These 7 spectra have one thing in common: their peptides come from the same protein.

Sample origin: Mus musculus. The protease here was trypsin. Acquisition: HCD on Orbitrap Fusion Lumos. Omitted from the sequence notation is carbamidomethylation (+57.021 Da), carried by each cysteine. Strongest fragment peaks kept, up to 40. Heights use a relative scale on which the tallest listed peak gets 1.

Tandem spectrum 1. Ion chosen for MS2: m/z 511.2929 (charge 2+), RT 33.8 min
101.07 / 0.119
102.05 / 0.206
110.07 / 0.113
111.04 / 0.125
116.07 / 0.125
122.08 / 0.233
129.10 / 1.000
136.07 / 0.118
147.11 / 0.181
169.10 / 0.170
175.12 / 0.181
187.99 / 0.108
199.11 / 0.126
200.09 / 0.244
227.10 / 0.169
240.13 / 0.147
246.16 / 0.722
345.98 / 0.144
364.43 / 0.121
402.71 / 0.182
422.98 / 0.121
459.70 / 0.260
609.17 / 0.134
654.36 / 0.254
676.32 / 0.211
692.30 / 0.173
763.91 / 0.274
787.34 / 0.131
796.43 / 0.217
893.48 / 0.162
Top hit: KPAAPVPDAR (99%)
Peak annotations: [(175.12, "y1 +R"), (246.16, "y2 +A"), (654.36, "y6"), (796.43, "y8 +AA"), (893.48, "y9 +P"), (240.13, "internal PAA")]

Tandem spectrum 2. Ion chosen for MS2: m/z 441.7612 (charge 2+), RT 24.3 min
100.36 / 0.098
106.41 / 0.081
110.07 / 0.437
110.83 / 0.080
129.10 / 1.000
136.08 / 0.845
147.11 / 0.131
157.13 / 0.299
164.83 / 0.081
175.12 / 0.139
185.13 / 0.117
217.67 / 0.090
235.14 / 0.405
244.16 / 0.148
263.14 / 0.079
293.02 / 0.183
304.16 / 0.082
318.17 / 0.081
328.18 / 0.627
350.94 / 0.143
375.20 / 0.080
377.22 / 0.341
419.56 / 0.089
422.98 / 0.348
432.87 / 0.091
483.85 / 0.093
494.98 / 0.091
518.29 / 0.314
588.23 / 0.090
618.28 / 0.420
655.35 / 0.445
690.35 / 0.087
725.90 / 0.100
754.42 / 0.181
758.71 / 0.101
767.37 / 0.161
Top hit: KVHETLR (98%)
Peak annotations: [(175.12, "y1 +R"), (518.29, "y4 +ETL"), (655.35, "y5 +H"), (328.18, "y5^2"), (754.42, "y6 +V"), (110.07, "immonium H")]

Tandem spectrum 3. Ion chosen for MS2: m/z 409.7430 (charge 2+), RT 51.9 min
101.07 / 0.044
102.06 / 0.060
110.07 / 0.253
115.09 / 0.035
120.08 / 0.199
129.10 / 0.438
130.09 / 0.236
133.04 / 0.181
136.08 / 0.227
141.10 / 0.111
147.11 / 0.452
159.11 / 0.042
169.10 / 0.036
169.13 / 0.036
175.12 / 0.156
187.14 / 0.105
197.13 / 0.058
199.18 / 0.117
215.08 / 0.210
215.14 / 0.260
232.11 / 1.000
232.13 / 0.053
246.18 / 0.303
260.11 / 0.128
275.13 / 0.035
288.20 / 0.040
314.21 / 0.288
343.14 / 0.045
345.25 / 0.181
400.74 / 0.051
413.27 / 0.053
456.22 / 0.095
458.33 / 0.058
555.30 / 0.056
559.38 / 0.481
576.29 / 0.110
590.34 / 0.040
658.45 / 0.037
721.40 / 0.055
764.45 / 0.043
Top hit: CVTIVVK (99%)
Peak annotations: [(147.11, "y1 +K"), (246.18, "y2 +V"), (345.25, "y3 +V"), (458.33, "y4 +I"), (559.38, "y5 +T"), (658.45, "y6 +V"), (260.11, "b2 +CV"), (129.10, "y1-H2O"), (130.09, "y1-NH3"), (343.14, "b3-H2O"), (456.22, "b4-H2O"), (555.30, "b5-H2O"), (133.04, "a1"), (232.11, "a2"), (400.74, "precursor-H2O^2"), (187.14, "internal TI-CO"), (197.13, "internal TI-H2O"), (215.14, "internal TI"), (314.21, "internal VTI"), (413.27, "internal VTIV")]

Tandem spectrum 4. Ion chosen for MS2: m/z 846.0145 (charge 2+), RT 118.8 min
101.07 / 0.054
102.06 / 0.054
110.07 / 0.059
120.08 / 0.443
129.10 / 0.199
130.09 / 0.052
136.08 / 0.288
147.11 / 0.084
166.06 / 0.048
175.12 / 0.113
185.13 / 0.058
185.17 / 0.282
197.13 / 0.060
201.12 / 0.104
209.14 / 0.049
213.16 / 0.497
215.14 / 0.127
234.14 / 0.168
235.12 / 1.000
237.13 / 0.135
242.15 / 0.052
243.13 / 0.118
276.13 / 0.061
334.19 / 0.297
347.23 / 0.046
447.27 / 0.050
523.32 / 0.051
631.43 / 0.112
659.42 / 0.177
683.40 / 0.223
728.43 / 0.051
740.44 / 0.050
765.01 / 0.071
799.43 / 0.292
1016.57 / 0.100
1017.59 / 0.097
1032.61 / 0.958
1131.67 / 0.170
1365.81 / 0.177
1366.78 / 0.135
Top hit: LVLPHVPAILQYLSK (99%)
Peak annotations: [(147.11, "y1 +K"), (234.14, "y2 +S"), (347.23, "y3 +L"), (1032.61, "y9"), (1131.67, "y10 +V"), (1365.81, "y12 +PH"), (683.40, "y12^2"), (213.16, "b2 +LV"), (659.42, "b6"), (129.10, "y1-H2O"), (130.09, "y1-NH3"), (185.17, "a2"), (631.43, "a6"), (185.13, "internal AI"), (197.13, "internal VP"), (201.12, "internal LS"), (209.14, "internal HV-CO"), (235.12, "internal PH"), (237.13, "internal HV"), (242.15, "internal LQ"), (334.19, "internal PHV"), (447.27, "internal VLPH"), (523.32, "internal PAILQ"), (101.07, "immonium Q"), (110.07, "immonium H"), (136.08, "immonium Y")]

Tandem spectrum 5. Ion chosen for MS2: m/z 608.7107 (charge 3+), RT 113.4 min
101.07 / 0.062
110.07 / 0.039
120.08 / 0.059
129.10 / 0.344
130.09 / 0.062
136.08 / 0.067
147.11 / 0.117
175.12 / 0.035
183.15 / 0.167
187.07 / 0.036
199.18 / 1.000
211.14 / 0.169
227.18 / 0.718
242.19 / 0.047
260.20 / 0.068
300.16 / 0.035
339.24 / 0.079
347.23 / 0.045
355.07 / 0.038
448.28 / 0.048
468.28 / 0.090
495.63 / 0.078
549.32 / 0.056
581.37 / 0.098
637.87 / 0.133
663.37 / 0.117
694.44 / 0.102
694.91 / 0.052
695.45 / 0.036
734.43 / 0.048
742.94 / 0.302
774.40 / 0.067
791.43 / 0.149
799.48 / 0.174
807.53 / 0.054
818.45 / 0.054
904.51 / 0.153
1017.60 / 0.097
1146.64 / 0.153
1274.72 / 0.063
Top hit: LILPLKEILQNTTSLK (99%)
Peak annotations: [(147.11, "y1 +K"), (260.20, "y2 +L"), (347.23, "y3 +S"), (448.28, "y4 +T"), (549.32, "y5 +T"), (663.37, "y6 +N"), (791.43, "y7 +Q"), (904.51, "y8 +L"), (1017.60, "y9 +I"), (1146.64, "y10 +E"), (1274.72, "y11 +K"), (637.87, "y11^2"), (742.94, "y13^2 +PL"), (495.63, "y13^3"), (799.48, "y14^2 +L"), (227.18, "b2 +LI"), (807.53, "b7"), (129.10, "y1-H2O"), (130.09, "y1-NH3"), (242.19, "y2-H2O"), (774.40, "y7-NH3"), (734.43, "y13-NH3^2"), (199.18, "a2"), (183.15, "internal LP-CO"), (211.14, "internal LP"), (339.24, "internal PLK"), (468.28, "internal PLKE"), (581.37, "internal PLKEI"), (101.07, "immonium Q")]

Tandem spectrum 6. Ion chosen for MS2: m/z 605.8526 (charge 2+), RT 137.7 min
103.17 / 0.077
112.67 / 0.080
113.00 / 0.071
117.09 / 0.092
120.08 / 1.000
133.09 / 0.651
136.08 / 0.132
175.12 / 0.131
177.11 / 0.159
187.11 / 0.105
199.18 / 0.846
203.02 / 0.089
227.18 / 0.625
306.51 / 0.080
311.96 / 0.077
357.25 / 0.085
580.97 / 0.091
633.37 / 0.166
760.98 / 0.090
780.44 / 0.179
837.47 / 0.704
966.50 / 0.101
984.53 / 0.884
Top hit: LLFGFLTLMR (99%)
Peak annotations: [(175.12, "y1 +R"), (633.37, "y5"), (780.44, "y6 +F"), (837.47, "y7 +G"), (984.53, "y8 +F"), (227.18, "b2 +LL"), (199.18, "a2"), (120.08, "immonium F")]

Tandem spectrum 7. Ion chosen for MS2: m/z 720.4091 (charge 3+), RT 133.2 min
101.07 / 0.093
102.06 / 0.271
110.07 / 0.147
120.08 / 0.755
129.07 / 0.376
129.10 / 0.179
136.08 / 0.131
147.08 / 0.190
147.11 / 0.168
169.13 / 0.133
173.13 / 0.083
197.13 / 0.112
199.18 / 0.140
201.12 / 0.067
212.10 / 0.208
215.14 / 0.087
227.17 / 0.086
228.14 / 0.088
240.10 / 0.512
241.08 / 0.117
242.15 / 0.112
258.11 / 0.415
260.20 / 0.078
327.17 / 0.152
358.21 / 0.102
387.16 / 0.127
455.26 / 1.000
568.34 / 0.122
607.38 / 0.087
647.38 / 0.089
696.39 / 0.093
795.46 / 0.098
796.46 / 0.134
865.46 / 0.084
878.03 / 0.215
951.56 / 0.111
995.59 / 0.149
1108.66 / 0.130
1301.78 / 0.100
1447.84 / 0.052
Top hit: EQFPVLSHLLSIVQLPPNK (99%)
Peak annotations: [(147.11, "y1 +K"), (358.21, "y3 +PN"), (455.26, "y4 +P"), (228.14, "y4^2"), (568.34, "y5 +L"), (696.39, "y6 +Q"), (795.46, "y7 +V"), (995.59, "y9 +SI"), (1108.66, "y10 +L"), (878.03, "y16^2"), (951.56, "y17^2 +F"), (258.11, "b2 +EQ"), (129.10, "y1-H2O"), (240.10, "b2-H2O"), (241.08, "b2-NH3"), (387.16, "b3-H2O"), (102.06, "a1"), (169.13, "internal PV-CO"), (173.13, "internal LS-CO"), (197.13, "internal PV"), (199.18, "internal LL-CO"), (201.12, "internal LS"), (212.10, "internal PN"), (227.17, "internal LL"), (242.15, "internal QL"), (647.38, "internal PVLSHL"), (101.07, "immonium Q"), (110.07, "immonium H"), (120.08, "immonium F")]

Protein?
Small subunit processome component 20 homolog (Utp20, Q5XG71).